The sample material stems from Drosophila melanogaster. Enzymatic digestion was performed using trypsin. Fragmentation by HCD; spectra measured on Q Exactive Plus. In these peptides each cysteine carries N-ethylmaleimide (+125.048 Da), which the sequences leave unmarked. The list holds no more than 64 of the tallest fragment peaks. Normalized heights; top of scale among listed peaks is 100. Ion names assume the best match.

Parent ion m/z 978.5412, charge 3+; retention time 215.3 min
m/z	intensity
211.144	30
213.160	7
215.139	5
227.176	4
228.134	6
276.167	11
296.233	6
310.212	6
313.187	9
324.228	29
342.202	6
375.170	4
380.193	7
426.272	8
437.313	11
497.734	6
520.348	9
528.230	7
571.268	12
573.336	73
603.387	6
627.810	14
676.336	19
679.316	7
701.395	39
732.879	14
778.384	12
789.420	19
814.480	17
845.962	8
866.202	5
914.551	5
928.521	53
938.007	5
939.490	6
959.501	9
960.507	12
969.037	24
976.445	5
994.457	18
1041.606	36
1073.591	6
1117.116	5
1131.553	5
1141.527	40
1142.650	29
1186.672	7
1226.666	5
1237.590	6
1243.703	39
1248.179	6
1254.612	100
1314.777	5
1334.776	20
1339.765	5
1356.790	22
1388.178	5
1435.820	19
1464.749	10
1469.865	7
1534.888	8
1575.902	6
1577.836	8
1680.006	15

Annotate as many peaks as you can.
* 276.17 = y2 +TR
* 573.34 = y5 +PTV
* 701.40 = y6 +Q
* 814.48 = y7 +L
* 928.52 = y8 +N
* 1041.61 = y9 +I
* 1142.65 = y10 +T
* 1243.70 = y11 +T
* 1356.79 = y12 +L
* 1469.87 = y13 +I
* 1680.01 = y15 +PL
* 679.32 = b6
* 778.38 = b7 +V
* 994.46 = b9 +SE
* 497.73 = b9++
* 1141.53 = b10 +F
* 571.27 = b10++
* 1254.61 = b11 +I
* 627.81 = b11++
* 676.34 = b12++ +P
* 1464.75 = b13 +L
* 732.88 = b13++
* 1577.84 = b14 +I
* 789.42 = b14++
* 845.96 = b15++ +L
* 1117.12 = b20++
* 1226.67 = y11-NH3
* 1339.77 = y12-NH3
* 976.45 = b9-H2O
* 1237.59 = b11-NH3
* 938.01 = b17-H2O++
* 211.14 = int IP
* 215.14 = int LT
* 227.18 = int LI
* 228.13 = int IN
* 324.23 = int IPL
* 437.31 = int IPLI

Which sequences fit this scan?
NAVHQEVSEFIPLILTTINLQPTVTR [99%]